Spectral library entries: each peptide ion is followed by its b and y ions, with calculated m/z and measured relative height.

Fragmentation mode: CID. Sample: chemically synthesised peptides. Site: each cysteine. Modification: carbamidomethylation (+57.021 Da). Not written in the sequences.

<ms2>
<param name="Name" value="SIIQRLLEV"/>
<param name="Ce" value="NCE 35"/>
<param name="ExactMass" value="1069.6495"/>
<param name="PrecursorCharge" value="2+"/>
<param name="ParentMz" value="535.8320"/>
<mz_values>201.123 247.129 299.687 314.207 315.203 356.229 360.213 379.232 412.771 435.774 442.266 473.297 477.293 492.316 598.367 629.398 711.451 757.457 824.535 870.541 953.578 983.625</mz_values>
<intensity_values>6 14 1 3 1 2 6 1 8 26 2 3 100 1 6 7 14 9 66 16 11 1</intensity_values>
<ion>"b2+" "y2+" "b5++" "b3+" "y5++" "b6++" "y3+" "y6++" "b7++" "y7++" "b4+" "y4+" "b8++" "y8++" "b5+" "y5+" "b6+" "y6+" "b7+" "y7+" "b8+" "y8+"</ion>
</ms2>

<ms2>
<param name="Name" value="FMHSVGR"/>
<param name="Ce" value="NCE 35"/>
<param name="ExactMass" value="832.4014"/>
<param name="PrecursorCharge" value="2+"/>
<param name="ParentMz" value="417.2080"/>
<mz_values>175.119 232.140 252.107 278.154 279.116 301.641 331.209 343.674 503.207 555.300 602.276 659.297 686.340</mz_values>
<intensity_values>3 3 2 100 5 1 7 11 2 41 1 1 2</intensity_values>
<ion>"y1+" "y2+" "b4++" "y5++" "b2+" "b5++" "y3+" "y6++" "b4+" "y5+" "b5+" "b6+" "y6+"</ion>
</ms2>

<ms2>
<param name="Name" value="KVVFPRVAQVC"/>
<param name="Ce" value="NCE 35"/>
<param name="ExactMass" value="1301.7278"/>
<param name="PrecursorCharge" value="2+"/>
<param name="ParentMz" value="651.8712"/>
<mz_values>228.171 278.117 286.184 327.239 364.234 406.175 415.221 449.287 474.307 477.213 513.316 538.289 562.851 571.360 576.281 587.824 727.461 732.382 826.530 829.435 897.567 976.503 1025.625 1075.572 1124.694 1174.640</mz_values>
<intensity_values>6 11 1 10 1 3 1 3 25 2 19 2 87 5 2 4 4 4 8 99 20 70 23 100 27 44</intensity_values>
<ion>"b2+" "y2+" "b5++" "b3+" "b6++" "y3+" "y7++" "b8++" "b4+" "y4+" "b9++" "y9++" "b10++" "b5+" "y5+" "y10++" "b6+" "y6+" "b7+" "y7+" "b8+" "y8+" "b9+" "y9+" "b10+" "y10+"</ion>
</ms2>

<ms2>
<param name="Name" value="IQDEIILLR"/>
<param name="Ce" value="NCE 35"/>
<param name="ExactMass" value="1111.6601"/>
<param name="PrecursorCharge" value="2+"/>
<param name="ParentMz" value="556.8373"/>
<mz_values>175.119 242.150 257.689 288.203 314.231 357.177 401.287 436.266 486.219 500.295 514.371 599.304 627.455 712.388 756.498 825.472 871.525 938.556 999.583</mz_values>
<intensity_values>2 21 1 9 1 5 15 1 8 11 22 7 11 7 10 5 100 3 3</intensity_values>
<ion>"y1+" "b2+" "y4++" "y2+" "y5++" "b3+" "y3+" "y7++" "b4+" "y8++" "y4+" "b5+" "y5+" "b6+" "y6+" "b7+" "y7+" "b8+" "y8+"</ion>
</ms2>

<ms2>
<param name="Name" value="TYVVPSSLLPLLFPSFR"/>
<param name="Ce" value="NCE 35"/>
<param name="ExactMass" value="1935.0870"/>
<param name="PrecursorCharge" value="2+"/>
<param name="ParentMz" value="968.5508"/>
<mz_values>322.187 364.187 409.219 463.255 506.272 545.326 560.308 601.868 645.384 647.340 653.341 734.372 737.427 766.425 786.961 836.495 847.456 879.509 918.027 960.540 976.561 1057.593 1089.646 1170.677 1202.730 1283.761 1289.762 1376.794 1430.829 1473.846 1572.915 1671.983 1761.983</mz_values>
<intensity_values>1 15 2 18 33 1 1 1 2 1 38 5 39 7 19 3 11 3 1 12 83 2 30 3 6 24 3 3 20 100 6 1 1</intensity_values>
<ion>"y2+" "b3+" "y3+" "b4+" "y4+" "y9++" "b5+" "y10++" "y11++" "b6+" "y5+" "b7+" "y13++" "y6+" "y14++" "y15++" "b8+" "y7+" "y16++" "b9+" "y8+" "b10+" "y9+" "b11+" "y10+" "b12+" "y11+" "y12+" "b13+" "y13+" "y14+" "y15+" "b16+"</ion>
</ms2>

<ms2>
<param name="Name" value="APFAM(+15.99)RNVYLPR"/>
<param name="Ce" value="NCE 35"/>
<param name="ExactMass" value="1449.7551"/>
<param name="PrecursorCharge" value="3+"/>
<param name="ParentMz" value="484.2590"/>
<mz_values>136.589 169.097 175.119 272.172 274.663 316.166 324.197 345.673 381.219 385.256 387.203 402.695 452.229 459.269 532.787 533.761 534.238 548.319 568.306 590.303 641.840 647.388 690.339 690.366 761.430 804.382 903.451 1066.514 1179.598</mz_values>
<intensity_values>1 5 1 4 1 4 1 2 1 8 2 5 25 4 12 6 6 34 32 2 100 3 9 9 1 1 1 1 1</intensity_values>
<ion>"y2++" "b2+" "y1+" "y2+" "y4++" "b3+" "y5++" "b6++" "y6++" "y3+" "b4+" "b7++" "b8++" "y7++" "y8++" "b9++" "b5+" "y4+" "y9++" "b10++" "y10++" "y5+" "b6+" "y11++" "y6+" "b7+" "b8+" "b9+" "b10+"</ion>
</ms2>

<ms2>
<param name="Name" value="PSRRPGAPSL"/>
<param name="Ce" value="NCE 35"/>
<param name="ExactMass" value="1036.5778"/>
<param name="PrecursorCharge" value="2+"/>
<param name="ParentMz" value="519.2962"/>
<mz_values>185.092 219.134 316.187 326.188 341.193 349.203 361.706 387.224 410.233 427.254 453.749 470.770 497.294 541.298 594.347 651.369 697.399 722.406 819.458 853.500 906.490</mz_values>
<intensity_values>10 7 47 5 7 2 17 11 13 17 100 9 42 33 1 3 17 3 4 1 3</intensity_values>
<ion>"b2+" "y2+" "y3+" "b6++" "b3+" "y7++" "b7++" "y4+" "b8++" "y8++" "b9++" "y9++" "b4+" "y6+" "b5+" "b6+" "y7+" "b7+" "b8+" "y8+" "b9+"</ion>
</ms2>

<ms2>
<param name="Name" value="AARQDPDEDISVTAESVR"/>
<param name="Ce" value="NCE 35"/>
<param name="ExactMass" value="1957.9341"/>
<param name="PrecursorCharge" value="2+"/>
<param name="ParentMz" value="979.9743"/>
<mz_values>274.187 299.183 361.219 427.241 481.269 490.262 499.712 542.268 556.254 561.299 639.321 649.305 662.347 699.828 709.344 735.347 754.348 761.415 766.857 799.868 830.887 843.384 848.447 883.390 944.456 961.531 998.417 1076.558 1111.501 1198.533 1205.601 1297.602 1320.628 1398.650 1417.681 1469.687 1532.708 1598.729 1660.766 1685.761 1784.830</mz_values>
<intensity_values>1 3 3 2 1 1 1 87 1 2 1 1 4 1 1 1 28 2 1 1 1 1 5 6 2 39 24 9 2 1 34 3 1 1 100 1 2 6 1 1 2</intensity_values>
<ion>"y2+" "b3+" "y3+" "b4+" "y9++" "y4+" "b9++" "b5+" "b10++" "y5+" "b6+" "b12++" "y6+" "b13++" "y13++" "b14++" "b7+" "y7+" "y14++" "b15++" "y15++" "b16++" "y8+" "b8+" "y17++" "y9+" "b9+" "y10+" "b10+" "b11+" "y11+" "b12+" "y12+" "b13+" "y13+" "b14+" "y14+" "b15+" "y15+" "b16+" "b17+"</ion>
</ms2>

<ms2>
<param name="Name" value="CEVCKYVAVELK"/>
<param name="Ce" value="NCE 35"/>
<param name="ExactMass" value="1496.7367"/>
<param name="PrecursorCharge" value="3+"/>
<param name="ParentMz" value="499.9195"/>
<mz_values>147.113 195.123 244.658 260.197 280.176 290.081 329.710 339.141 389.149 389.239 411.242 420.673 470.207 475.289 488.308 505.725 549.180 555.260 555.305 559.345 604.839 619.781 658.413 669.360 676.323 677.275 821.477 840.338 939.406 949.572 1010.443 1109.512 1109.602 1238.554</mz_values>
<intensity_values>1 1 2 26 6 11 4 3 13 13 18 27 38 8 33 5 9 21 21 100 58 19 32 4 2 15 9 19 4 2 3 1 1 1</intensity_values>
<ion>"y1+" "y3++" "y4++" "y2+" "y5++" "b2+" "y6++" "b5++" "b3+" "y3+" "y7++" "b6++" "b7++" "y8++" "y4+" "b8++" "b4+" "b9++" "y9++" "y5+" "y10++" "b10++" "y6+" "y11++" "b11++" "b5+" "y7+" "b6+" "b7+" "y8+" "b8+" "b9+" "y9+" "b10+"</ion>
</ms2>

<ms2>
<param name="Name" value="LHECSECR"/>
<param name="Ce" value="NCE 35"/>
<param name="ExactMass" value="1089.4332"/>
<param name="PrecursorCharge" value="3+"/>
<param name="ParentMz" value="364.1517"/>
<mz_values>126.079 168.078 175.119 232.600 251.150 270.615 276.116 314.131 335.150 378.653 380.193 420.652 458.668 464.192 489.182 540.224 551.224 627.255 756.298</mz_values>
<intensity_values>1 3 7 5 8 17 12 42 100 37 5 5 12 65 4 20 15 6 1</intensity_values>
<ion>"b2++" "y2++" "y1+" "y3++" "b2+" "b4++" "y4++" "b5++" "y2+" "b6++" "b3+" "y6++" "b7++" "y3+" "y7++" "b4+" "y4+" "b5+" "b6+"</ion>
</ms2>

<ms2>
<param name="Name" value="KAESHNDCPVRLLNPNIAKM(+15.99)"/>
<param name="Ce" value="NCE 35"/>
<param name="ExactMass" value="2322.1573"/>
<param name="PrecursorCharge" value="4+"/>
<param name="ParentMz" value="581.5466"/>
<mz_values>166.053 183.096 185.096 200.139 223.110 239.638 261.452 277.140 294.148 329.182 334.162 345.186 347.147 365.185 380.170 391.675 395.897 402.208 416.214 432.203 458.750 461.271 469.898 471.690 478.269 507.593 514.615 520.217 545.607 553.273 569.751 592.312 593.342 615.972 636.657 642.876 647.802 665.668 667.316 677.346 689.365 691.403 704.344 708.682 732.361 760.886 771.418 782.343 803.408 817.907 828.932 866.433 923.455 942.373 954.483 979.997 1015.515 1029.576 1039.426 1138.495 1294.596 1407.680 1634.807</mz_values>
<intensity_values>4 1 1 4 1 1 1 3 5 2 6 46 1 19 1 23 2 1 2 3 2 3 5 24 21 13 5 3 49 18 10 6 3 25 5 5 3 14 3 4 20 61 7 13 66 15 33 5 5 100 15 1 24 2 1 9 25 1 1 1 1 1 1</intensity_values>
<ion>"y1+" "y3++" "b5+++" "b2+" "b6+++" "y4++" "b7+++" "b5++" "y2+" "b3+" "b6++" "y6++" "b9+++" "y3+" "b10+++" "b7++" "y10+++" "y7++" "b4+" "b11+++" "y8++" "y12+++" "b12+++" "b8++" "y4+" "b13+++" "y13+++" "b9++" "b14+++" "b5+" "b10++" "y5+" "y10++" "b16+++" "y16+++" "y11++" "b11++" "y17+++" "b6+" "b18+++" "y6+" "y12++" "b12++" "y18+++" "y19+++" "b13++" "y13++" "b7+" "y7+" "b14++" "y14++" "b15++" "b16++" "b8+" "y16++" "b17++" "b18++" "y9+" "b9+" "b10+" "b11+" "b12+" "b14+"</ion>
</ms2>